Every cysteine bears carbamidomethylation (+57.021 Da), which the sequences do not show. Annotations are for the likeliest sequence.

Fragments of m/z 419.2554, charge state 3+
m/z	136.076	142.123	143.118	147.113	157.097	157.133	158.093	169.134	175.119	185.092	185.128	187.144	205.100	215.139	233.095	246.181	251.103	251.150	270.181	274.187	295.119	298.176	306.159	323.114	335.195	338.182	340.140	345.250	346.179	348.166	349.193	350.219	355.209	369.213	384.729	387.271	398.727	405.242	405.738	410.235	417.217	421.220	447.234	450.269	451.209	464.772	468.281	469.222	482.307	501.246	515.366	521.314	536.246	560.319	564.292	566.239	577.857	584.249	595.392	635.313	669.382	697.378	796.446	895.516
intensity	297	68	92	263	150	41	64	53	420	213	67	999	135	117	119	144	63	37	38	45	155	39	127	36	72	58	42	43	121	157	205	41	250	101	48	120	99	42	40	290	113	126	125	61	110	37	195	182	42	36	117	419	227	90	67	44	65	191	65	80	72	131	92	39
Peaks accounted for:
147.113 → y1 +K
246.181 → y2 +V
345.250 → y3 +V
482.307 → y4 +H
595.392 → y5 +L
464.772 → y8²⁺ +N(-nh3)HV
521.314 → y9²⁺ +L
577.857 → y10²⁺ +I
215.139 → b2 +TI
187.144 → a2
348.166 → int LN(-nh3)H
350.219 → int HVL
447.234 → int LN(-nh3)HV
Best hit: TILN(-nh3)HVLHVVK
Match confidence: likely

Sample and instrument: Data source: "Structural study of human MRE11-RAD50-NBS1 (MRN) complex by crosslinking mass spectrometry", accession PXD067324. Organism: Homo sapiens. MRN (Expi293F) with 80 bp dsDNA, ATP and ATM crosslinked with BS3, SDS-PAGE, in-gel trypsin digestion, C18 StageTips; EASY-nLC 1200 55 cm C18 column, Orbitrap Exploris 480 DDA top10, stepped HCD; xiSEARCH crosslink search. Experimental condition: material: purified recombinant MRN complex with ATM and DNA; strain: Expi293F (expression host); treatment: BS3 crosslinking with 80 bp dsDNA, ATP and ATM; extract: in-gel trypsin digest. The digesting enzyme was trypsin. The instrument used was Orbitrap Exploris 480. Charge deconvolution was applied to those fragments whose charge was readable.